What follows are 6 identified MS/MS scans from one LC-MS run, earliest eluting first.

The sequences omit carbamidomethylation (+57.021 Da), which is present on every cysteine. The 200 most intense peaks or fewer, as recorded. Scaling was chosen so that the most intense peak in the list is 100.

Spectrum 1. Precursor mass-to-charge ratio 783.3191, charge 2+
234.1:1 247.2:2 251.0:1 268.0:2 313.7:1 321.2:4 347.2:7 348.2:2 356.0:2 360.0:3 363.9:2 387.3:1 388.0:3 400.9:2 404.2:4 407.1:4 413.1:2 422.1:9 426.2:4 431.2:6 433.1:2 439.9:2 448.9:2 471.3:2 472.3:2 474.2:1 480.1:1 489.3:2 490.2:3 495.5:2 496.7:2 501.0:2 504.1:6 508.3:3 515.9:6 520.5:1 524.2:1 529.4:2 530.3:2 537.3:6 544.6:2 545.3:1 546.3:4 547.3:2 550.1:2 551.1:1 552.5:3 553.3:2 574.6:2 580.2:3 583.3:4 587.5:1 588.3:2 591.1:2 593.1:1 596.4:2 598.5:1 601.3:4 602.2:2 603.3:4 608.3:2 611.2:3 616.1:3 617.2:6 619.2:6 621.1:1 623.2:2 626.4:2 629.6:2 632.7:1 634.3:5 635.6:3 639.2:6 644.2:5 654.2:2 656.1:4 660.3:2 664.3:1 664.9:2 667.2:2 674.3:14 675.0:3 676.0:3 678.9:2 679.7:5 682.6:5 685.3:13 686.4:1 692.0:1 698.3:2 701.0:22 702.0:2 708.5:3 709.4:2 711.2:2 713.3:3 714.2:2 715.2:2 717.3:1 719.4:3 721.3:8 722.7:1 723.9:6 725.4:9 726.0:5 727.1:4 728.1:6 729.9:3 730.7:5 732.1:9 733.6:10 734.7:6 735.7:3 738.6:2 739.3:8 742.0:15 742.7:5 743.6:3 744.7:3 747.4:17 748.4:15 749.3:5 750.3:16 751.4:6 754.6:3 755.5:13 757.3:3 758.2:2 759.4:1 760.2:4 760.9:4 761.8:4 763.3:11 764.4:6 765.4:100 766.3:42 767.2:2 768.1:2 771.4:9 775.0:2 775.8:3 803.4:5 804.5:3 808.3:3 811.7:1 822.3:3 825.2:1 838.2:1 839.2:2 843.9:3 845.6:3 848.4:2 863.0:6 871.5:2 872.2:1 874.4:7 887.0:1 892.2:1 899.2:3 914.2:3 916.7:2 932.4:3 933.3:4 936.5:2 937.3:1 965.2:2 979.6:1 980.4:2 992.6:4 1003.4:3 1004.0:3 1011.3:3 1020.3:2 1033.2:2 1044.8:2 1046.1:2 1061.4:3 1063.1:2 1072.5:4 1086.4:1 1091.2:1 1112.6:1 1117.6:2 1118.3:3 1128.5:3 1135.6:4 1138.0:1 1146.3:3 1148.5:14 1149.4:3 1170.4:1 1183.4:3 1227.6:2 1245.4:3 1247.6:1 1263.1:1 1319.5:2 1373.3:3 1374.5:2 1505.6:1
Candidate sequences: {"GSGSESEEEQDQQR": 0.90}
Peak assignments:
- y(3), 431.2
- y(4), 546.3
- b(7), 634.3
- y(5), 674.3
- b(8), 763.3
- b(8) isotope, 764.4
- y(6), 803.4
- y(6) isotope, 804.5
- b(9)-H2O, 874.4
- y(7), 932.4
- b(10)-NH3, 1003.4
- b(10), 1020.3
- y(8), 1061.4
- y(9), 1148.5
- y(9) isotope, 1149.4
- b(12)-H2O, 1245.4

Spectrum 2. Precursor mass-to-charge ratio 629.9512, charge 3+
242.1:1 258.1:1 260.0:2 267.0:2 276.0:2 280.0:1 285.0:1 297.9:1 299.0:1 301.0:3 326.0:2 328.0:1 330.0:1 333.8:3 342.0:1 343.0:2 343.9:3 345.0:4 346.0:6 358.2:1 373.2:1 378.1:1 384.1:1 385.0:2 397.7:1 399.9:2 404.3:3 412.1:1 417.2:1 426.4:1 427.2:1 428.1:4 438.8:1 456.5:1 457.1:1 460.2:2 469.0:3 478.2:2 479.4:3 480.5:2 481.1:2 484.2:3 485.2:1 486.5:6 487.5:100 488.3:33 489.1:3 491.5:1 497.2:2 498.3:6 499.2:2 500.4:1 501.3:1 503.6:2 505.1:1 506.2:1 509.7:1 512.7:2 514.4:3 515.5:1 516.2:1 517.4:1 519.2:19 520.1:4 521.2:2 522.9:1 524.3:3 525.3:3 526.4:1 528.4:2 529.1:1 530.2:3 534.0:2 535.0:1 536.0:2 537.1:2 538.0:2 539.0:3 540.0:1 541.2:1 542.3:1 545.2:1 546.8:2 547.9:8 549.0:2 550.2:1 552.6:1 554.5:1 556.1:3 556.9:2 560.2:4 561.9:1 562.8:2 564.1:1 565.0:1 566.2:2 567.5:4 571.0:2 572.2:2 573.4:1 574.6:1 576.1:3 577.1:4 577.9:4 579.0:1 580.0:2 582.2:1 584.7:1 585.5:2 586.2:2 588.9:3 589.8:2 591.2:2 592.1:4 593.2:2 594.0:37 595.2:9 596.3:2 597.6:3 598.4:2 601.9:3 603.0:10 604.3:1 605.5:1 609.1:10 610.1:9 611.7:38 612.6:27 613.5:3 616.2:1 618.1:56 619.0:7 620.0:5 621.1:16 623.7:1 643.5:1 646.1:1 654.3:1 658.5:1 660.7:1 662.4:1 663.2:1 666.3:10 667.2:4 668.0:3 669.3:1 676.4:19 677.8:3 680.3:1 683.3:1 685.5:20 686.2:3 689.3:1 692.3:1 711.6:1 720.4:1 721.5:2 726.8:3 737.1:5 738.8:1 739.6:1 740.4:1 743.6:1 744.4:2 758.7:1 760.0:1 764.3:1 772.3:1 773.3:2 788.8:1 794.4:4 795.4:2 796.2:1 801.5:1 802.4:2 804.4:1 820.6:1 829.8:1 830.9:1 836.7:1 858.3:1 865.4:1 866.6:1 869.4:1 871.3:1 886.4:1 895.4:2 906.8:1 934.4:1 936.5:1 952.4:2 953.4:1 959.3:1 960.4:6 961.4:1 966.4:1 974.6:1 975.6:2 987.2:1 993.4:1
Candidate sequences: {"EHGVQEGQAGTGAFPSCR": 0.99}
Peak assignments:
- y(4), 519.2
- y(4) isotope, 520.1
- b(11) 2+, 547.9
- b(13)-H2O 2+, 603.0
- b(13) 2+, 611.7
- y(5), 666.3
- y(5) isotope, 667.2
- b(14)-H2O 2+, 676.4
- b(14) 2+, 685.5
- y(7), 794.4
- y(7) isotope, 795.4
- y(8), 895.4
- y(9), 952.4
- y(9) isotope, 953.4

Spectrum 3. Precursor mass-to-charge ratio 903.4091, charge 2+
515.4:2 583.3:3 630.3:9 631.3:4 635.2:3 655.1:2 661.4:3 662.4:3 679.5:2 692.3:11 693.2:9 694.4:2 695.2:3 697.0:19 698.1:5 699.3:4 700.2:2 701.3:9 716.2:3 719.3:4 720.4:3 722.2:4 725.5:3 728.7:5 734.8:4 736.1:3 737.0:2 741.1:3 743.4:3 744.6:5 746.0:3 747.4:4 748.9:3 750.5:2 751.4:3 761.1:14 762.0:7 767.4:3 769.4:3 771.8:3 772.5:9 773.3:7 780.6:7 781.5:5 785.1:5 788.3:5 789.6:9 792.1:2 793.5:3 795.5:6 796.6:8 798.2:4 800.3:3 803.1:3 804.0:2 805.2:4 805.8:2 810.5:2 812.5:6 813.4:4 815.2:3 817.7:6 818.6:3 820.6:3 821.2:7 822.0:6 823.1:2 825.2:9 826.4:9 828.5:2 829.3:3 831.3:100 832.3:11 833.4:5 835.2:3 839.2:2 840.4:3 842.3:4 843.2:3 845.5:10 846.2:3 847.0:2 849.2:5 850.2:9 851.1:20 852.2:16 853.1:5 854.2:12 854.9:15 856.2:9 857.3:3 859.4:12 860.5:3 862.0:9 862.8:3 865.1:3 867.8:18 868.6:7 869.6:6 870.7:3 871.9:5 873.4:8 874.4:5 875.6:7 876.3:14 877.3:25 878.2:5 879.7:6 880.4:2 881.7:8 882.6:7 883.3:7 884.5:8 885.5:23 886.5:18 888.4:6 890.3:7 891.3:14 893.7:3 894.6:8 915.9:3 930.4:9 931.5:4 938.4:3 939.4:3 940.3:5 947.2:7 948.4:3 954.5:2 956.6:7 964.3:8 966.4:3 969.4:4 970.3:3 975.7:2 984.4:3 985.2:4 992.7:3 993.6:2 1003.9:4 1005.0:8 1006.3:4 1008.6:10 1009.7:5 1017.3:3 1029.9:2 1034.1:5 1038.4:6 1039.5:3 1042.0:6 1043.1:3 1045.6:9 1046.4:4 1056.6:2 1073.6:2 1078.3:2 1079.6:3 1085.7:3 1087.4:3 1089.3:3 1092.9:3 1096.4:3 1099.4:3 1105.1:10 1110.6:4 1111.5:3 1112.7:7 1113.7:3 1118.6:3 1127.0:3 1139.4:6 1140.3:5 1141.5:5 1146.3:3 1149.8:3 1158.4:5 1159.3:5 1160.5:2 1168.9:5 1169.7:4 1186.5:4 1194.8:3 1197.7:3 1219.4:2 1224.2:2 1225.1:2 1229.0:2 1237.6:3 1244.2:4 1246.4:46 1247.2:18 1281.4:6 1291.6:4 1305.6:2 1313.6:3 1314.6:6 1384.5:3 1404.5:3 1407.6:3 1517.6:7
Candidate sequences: {"DTNDSDLDASAADLINR": 0.90}
Peak assignments:
- y(5), 630.3
- y(6), 701.3
- b(7), 761.1
- b(7) isotope, 762.0
- y(7), 772.5
- y(8), 859.4
- y(8) isotope, 860.5
- b(8), 876.3
- y(9), 930.4
- y(9) isotope, 931.5
- b(9), 947.2
- b(9) isotope, 948.4
- y(10), 1045.6
- y(10) isotope, 1046.4
- b(14), 1404.5
- b(15), 1517.6

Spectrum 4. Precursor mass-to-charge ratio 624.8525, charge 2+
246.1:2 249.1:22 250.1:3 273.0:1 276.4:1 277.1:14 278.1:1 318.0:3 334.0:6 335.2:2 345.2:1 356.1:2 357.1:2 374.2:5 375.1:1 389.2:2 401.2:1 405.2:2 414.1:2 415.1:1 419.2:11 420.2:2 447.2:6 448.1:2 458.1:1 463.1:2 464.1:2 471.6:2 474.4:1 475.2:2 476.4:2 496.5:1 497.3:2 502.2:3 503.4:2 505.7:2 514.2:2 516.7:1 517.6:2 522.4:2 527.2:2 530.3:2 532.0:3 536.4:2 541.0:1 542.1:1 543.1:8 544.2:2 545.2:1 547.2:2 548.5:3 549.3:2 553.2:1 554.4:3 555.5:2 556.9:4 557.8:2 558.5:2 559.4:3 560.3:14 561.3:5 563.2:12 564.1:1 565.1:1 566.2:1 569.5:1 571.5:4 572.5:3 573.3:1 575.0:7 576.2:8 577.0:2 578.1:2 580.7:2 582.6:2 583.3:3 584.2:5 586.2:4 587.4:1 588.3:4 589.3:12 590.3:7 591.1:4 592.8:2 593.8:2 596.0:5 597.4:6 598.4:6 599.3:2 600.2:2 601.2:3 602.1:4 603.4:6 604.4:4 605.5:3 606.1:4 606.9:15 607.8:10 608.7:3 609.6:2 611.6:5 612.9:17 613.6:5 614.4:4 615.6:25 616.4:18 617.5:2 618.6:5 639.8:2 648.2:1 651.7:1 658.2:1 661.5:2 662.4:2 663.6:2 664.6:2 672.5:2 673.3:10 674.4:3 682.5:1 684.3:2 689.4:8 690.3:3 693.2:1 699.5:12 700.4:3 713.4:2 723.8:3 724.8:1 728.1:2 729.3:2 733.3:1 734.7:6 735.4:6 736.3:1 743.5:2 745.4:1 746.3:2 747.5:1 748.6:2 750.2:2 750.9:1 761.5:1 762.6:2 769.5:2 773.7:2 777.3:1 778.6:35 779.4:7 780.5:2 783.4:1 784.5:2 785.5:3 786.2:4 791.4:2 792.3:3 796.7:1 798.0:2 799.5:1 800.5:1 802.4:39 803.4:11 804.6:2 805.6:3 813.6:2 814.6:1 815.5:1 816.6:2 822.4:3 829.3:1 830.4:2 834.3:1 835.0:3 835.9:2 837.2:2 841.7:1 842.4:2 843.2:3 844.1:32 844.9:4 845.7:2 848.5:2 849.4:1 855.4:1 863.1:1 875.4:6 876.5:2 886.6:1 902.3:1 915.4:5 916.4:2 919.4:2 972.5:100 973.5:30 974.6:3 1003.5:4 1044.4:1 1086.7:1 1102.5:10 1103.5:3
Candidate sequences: {"YIGIELWQVK": 0.99}
Peak assignments:
- y(2), 246.1
- a(2), 249.1
- b(2), 277.1
- y(3)-NH3, 357.1
- y(3), 374.2
- y(3) isotope, 375.1
- a(4), 419.2
- b(4), 447.2
- b(4) isotope, 448.1
- y(4), 560.3
- y(4) isotope, 561.3
- b(5), 576.2
- p-H2O 2+, 615.6
- y(5), 673.3
- y(5) isotope, 674.4
- b(6), 689.4
- b(6) isotope, 690.3
- y(6), 802.4
- y(6) isotope, 803.4
- b(7), 875.4
- b(7) isotope, 876.5
- y(7), 915.4
- y(7) isotope, 916.4
- y(8), 972.5
- y(8) isotope, 973.5
- b(8), 1003.5
- b(9), 1102.5
- b(9) isotope, 1103.5

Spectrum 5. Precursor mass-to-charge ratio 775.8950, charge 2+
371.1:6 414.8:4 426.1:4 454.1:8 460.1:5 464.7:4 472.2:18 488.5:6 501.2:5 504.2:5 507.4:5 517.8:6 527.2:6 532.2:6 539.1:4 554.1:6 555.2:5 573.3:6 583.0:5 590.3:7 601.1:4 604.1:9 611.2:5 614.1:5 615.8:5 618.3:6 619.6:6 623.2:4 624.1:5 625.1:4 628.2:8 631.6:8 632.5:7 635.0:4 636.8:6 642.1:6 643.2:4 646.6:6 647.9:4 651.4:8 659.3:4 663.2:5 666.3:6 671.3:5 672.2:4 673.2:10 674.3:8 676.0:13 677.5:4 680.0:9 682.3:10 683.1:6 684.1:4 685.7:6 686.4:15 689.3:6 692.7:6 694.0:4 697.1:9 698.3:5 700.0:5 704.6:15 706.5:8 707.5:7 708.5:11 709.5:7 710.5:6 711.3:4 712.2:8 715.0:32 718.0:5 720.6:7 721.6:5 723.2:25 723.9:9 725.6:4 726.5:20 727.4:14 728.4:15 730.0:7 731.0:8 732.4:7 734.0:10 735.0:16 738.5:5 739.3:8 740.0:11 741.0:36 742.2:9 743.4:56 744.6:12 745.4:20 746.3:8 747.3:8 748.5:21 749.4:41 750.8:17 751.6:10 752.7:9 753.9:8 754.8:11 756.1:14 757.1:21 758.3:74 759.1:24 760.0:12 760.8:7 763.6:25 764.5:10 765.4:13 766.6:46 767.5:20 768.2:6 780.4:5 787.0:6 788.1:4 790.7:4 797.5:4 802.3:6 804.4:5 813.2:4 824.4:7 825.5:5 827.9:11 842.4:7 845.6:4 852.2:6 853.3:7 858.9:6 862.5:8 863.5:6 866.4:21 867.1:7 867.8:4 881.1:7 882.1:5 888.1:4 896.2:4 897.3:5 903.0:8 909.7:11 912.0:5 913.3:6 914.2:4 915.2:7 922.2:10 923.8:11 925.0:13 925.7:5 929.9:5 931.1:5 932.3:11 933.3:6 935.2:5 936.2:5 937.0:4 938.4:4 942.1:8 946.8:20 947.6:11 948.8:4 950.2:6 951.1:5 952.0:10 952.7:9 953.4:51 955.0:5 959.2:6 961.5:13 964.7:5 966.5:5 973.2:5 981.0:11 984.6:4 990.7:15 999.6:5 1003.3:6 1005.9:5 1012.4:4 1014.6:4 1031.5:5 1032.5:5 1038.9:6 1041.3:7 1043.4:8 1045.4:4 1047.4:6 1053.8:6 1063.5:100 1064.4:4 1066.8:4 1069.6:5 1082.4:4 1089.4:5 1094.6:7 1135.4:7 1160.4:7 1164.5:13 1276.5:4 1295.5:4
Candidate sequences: {"NSTISSVLMNLESR": 0.90}
Peak assignments:
- y(4), 504.2
- b(6)-NH3, 573.3
- b(6), 590.3
- y(5), 618.3
- b(7)-H2O, 671.3
- b(7), 689.3
- y(6), 749.4
- p-H2O 2+, 766.6
- b(8), 802.3
- y(7), 862.5
- y(8), 961.5

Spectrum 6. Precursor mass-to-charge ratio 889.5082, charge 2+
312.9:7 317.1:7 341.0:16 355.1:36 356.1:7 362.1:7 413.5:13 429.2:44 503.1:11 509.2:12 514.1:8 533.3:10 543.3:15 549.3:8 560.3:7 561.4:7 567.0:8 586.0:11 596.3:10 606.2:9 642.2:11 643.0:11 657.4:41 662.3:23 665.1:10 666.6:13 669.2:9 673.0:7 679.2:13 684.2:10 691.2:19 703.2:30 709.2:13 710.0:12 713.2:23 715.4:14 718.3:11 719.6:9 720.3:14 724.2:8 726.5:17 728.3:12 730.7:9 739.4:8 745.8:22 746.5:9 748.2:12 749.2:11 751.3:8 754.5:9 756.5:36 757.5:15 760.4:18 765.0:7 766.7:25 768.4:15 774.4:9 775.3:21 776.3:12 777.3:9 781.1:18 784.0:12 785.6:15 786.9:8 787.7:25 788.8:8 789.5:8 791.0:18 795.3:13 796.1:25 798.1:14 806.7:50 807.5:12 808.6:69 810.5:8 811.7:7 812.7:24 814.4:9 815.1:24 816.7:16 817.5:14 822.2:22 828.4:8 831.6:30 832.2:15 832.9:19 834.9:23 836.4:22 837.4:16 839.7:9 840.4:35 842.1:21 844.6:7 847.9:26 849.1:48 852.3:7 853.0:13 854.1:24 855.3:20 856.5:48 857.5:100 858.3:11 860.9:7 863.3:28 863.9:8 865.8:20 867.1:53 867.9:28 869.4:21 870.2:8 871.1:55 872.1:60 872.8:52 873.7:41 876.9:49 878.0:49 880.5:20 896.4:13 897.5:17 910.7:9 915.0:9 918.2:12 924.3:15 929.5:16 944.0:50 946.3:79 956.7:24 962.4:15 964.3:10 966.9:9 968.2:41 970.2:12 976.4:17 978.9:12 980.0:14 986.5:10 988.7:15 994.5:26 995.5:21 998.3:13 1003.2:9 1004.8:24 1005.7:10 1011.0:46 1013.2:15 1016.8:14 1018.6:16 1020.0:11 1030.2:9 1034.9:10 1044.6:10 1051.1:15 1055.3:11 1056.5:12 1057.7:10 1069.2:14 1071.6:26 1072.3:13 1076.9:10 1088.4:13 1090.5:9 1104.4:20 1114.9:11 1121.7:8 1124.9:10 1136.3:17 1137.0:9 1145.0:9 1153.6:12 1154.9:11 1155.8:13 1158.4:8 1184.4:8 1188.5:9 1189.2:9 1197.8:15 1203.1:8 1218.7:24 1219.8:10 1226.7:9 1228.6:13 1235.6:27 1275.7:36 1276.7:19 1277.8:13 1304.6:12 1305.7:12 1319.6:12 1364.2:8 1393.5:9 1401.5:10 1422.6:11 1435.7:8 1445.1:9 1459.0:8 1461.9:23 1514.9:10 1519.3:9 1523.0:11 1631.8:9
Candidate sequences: {"LELFGFDSLVNILGLK": 0.90}
Peak assignments:
- y(3), 317.1
- b(4), 503.1
- y(5), 543.3
- b(5), 560.3
- y(6), 657.4
- y(7), 756.5
- y(7) isotope, 757.5
- b(7), 822.2
- p-H2O 2+, 880.5
- y(9), 956.7
- y(10), 1071.6
- b(10), 1121.7
- y(11), 1218.7
- y(11) isotope, 1219.8
- b(11), 1235.6
- y(12), 1275.7
- y(12) isotope, 1276.7
- b(13), 1461.9
- b(15), 1631.8

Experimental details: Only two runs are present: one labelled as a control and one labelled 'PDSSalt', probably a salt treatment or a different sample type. Cleaved with trypsin. Dissociation method: CID. Low-resolution MS/MS; allow 0.5 m/z on fragment masses.